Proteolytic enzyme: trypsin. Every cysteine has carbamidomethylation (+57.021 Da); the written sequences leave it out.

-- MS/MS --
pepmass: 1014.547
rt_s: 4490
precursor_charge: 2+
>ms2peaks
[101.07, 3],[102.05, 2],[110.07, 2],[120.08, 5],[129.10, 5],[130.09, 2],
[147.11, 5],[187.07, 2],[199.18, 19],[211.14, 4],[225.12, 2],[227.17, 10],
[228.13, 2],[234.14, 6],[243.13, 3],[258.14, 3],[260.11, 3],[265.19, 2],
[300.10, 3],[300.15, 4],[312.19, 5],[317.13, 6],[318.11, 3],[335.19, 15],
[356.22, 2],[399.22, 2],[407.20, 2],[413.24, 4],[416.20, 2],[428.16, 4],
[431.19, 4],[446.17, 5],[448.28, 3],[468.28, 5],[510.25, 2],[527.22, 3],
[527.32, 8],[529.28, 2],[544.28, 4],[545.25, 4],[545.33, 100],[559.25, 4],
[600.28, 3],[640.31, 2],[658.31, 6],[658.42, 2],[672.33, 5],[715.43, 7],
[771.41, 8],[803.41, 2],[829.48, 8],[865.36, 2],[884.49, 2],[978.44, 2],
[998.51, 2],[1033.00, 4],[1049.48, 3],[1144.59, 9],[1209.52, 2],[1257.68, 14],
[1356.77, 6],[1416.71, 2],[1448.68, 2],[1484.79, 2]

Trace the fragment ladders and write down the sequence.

In neutral form, the 2+ precursor at m/z 1014.547 has a mass of 2027.079 Da.

From the C-terminus, the y series, with water plus one proton (19.018) as its origin:
y1 147.11: +128.09 = K
y2 234.14: +87.03 = S
y3 335.19: +101.05 = T
y4 448.28: +113.09 = L/I
y5 545.33: +97.05 = P
y7 715.43: +170.10 = a mass that would fit A + V, or G + L/I
y8 829.48: +114.05 = N
y10 1144.59: +315.11 = a mass that would fit E + W
y11 1257.68: +113.09 = L/I
y12 1356.77: +99.09 = V
Between the last y ion and the whole peptide (MH+): 671.32 = a stretch that the mass alone does not identify

Here is the b series, read from the N-terminus and starting from a proton (1.007):
b2 227.17: +226.16 = a gap consistent with L/I + L/I
b3 356.22: +129.05 = E
b4 413.24: +57.02 = G
b5 544.28: +131.04 = M
b6 672.33: +128.05 = Q
b7 771.41: +99.08 = V
b8 884.49: +113.08 = L/I

That gives [226.16 Da]EGMQVL[315.11 Da]N[170.10 Da]PLTSK; these steps do not settle the rest. Mass does not tell L from I, so L stands for either.

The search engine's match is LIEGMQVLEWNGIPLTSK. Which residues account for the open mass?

LI accounts for the 226.16 gap (calc. 226.168).
EW accounts for the 315.11 gap (calc. 315.122).
GI accounts for the 170.10 gap (calc. 170.106).
Whole peptide: calculated 2027.076 Da, measured 2027.079.

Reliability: 99%
Peak labels: 101.07 = immonium Q, 102.05 = immonium E, 129.10 = y1-H2O, 130.09 = y1-NH3, 147.11 = y1, 187.07 = int. EG, 199.18 = a2, 211.14 = int. IP, 225.12 = int. IE-H2O, 227.17 = b2, 228.13 = int. QV, 234.14 = y2, 243.13 = int. IE, 260.11 = int. MQ, 300.10 = int. EGM-H2O, 300.15 = int. IEG, 312.19 = int. PLT, 317.13 = int. GMQ, 318.11 = int. EGM, 335.19 = y3, 356.22 = b3, 399.22 = int. PLTS, 413.24 = b4, 416.20 = int. GMQV, 431.19 = int. IEGM, 446.17 = int. EGMQ, 448.28 = y4, 527.32 = y5-H2O, 544.28 = b5, 545.33 = y5, 672.33 = b6, 715.43 = y7, 771.41 = b7, 829.48 = y8, 884.49 = b8, 1144.59 = y10, 1257.68 = y11, 1356.77 = y12, 1484.79 = y13